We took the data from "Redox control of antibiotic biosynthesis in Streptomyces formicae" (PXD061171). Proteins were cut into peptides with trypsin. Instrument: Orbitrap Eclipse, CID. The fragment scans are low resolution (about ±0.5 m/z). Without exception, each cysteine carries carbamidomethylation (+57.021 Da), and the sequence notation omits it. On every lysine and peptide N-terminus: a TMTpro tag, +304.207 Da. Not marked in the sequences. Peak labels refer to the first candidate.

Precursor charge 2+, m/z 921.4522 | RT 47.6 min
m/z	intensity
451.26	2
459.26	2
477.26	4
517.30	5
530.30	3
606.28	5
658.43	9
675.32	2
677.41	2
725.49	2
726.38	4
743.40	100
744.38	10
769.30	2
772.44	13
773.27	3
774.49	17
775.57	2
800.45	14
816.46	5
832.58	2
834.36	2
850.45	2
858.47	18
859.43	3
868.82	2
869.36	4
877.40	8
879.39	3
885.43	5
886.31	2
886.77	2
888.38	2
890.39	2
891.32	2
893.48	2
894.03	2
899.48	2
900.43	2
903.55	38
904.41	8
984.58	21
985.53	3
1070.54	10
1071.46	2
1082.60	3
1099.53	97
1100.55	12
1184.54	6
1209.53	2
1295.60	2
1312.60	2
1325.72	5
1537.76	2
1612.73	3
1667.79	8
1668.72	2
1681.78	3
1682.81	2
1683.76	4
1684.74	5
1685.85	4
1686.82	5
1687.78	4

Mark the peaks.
{"517.30": "y4", "743.40": "y6", "858.47": "y7", "1070.54": "y9", "1184.54": "y10", "1312.60": "y11", "530.30": "b3", "658.43": "b4", "772.44": "b5", "984.58": "b7", "1099.53": "b8", "1325.72": "b10", "1667.79": "b13", "726.38": "y6-NH3", "1295.60": "y11-NH3", "1082.60": "b8-NH3", "744.38": "y6 iso1", "773.27": "b5 iso1", "859.43": "y7 iso1", "985.53": "b7 iso1", "1071.46": "y9 iso1", "1100.55": "b8 iso1", "1668.72": "b13 iso1"}

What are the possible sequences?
{"PGAQNPDDPENLDR": "almost certain"}

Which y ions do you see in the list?
y4, y6, y7, y9, y10 and y11.